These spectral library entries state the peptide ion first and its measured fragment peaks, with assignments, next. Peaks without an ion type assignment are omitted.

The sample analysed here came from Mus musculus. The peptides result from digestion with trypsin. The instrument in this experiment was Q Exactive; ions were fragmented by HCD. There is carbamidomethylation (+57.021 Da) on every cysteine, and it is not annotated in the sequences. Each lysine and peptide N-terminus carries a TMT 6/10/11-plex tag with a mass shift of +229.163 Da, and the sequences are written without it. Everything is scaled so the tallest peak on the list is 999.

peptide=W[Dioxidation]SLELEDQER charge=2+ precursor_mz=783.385
102.055;59 <immonium E>
112.087;94 <immonium R-NH3>
157.109;53 <y1-H2O>
158.092;277 <y1-NH3>
175.119;964 <y1>
230.170;547 <intact tag>
240.098;51 <internal QE-H2O>
243.134;85 <internal LE>
244.093;92 <internal DQ>
258.108;44 <internal QE>
287.135;68 <y2-NH3>
304.161;66 <y2>
355.125;48 <internal EDQ-H2O>
373.136;44 <internal EDQ>
414.210;161 <y3-H2O>
415.192;99 <y3-NH3>
420.244;204 <a1>
432.220;999 <y3>
448.240;345 <b1>
507.277;220 <a2>
535.272;292 <b2>
547.247;216 <y4>
620.361;145 <a3>
630.346;44 <b3-H2O>
648.356;236 <b3>
676.289;42 <y5>
749.401;106 <a4>
777.398;672 <b4>
789.374;179 <y6>
862.484;50 <a5>
890.482;257 <b5>
918.418;62 <y7>
1019.524;175 <b6>
1031.506;65 <y8>
1118.536;120 <y9>
1134.553;268 <b7>
Certainty: very likely, 90%